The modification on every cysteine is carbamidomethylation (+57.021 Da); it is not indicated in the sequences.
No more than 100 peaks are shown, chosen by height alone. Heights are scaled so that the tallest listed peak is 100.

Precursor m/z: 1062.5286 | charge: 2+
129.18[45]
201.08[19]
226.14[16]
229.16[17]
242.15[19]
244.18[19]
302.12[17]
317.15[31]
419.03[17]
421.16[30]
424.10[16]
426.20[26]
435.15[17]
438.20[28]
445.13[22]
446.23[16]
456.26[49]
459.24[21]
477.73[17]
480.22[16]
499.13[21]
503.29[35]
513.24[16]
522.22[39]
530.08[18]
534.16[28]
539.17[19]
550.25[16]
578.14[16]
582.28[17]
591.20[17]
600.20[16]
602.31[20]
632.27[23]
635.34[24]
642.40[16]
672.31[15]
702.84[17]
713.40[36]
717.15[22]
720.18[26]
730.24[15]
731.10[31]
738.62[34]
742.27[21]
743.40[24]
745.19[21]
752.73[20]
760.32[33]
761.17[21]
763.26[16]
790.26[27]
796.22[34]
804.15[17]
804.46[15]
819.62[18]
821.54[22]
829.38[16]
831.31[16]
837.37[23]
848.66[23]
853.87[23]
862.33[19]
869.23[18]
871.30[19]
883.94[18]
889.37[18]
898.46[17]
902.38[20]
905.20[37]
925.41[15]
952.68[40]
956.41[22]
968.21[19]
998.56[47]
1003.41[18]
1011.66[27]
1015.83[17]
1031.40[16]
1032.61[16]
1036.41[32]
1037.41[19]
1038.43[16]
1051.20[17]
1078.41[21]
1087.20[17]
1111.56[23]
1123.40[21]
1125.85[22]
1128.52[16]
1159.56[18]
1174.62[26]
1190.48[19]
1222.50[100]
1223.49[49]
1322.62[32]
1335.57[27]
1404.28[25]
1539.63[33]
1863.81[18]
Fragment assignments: 129.18 is y1-H2O | 242.15 is y2-H2O | 317.15 is y3 | 438.20 is b4-H2O | 446.23 is y4 | 456.26 is b4 | 480.22 is b9 2+ | 503.29 is y5 | 632.27 is y6 | 642.40 is b6 | 742.27 is y7-H2O or y13 2+ | 760.32 is y7 | 761.17 is y7 13C | 889.37 is y8 | 902.38 is b8 | 956.41 is y17 2+ | 1036.41 is y9 | 1037.41 is y9 13C | 1222.50 is y11 | 1223.49 is y11 13C | 1335.57 is y12 | 1539.63 is y14
Peptide call: VLKDEGFIGEFEQEGEGIK, high
Mods: none
Molecular formula: C95H146N22O33
Calculated mass: 2123.0423 Da
Backbone bonds with an ion: 14 of 18
Source protein: Small ribosomal subunit protein uS8 (rpsH, Q110C0)
Taxon: Trichodesmium erythraeum
Observed mass: 2123.043 Da
Order not fixed by the main ion series: V1-L2, K3-D4, G17-K19

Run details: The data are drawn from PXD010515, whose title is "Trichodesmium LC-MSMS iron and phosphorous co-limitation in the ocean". Sample from Trichodesmium erythraeum IMS101. The sample: strain: IMS101. Digested with trypsin. What were the spectra measured on? Orbitrap Fusion. Fragment masses are of low resolution, good to about 0.5 m/z.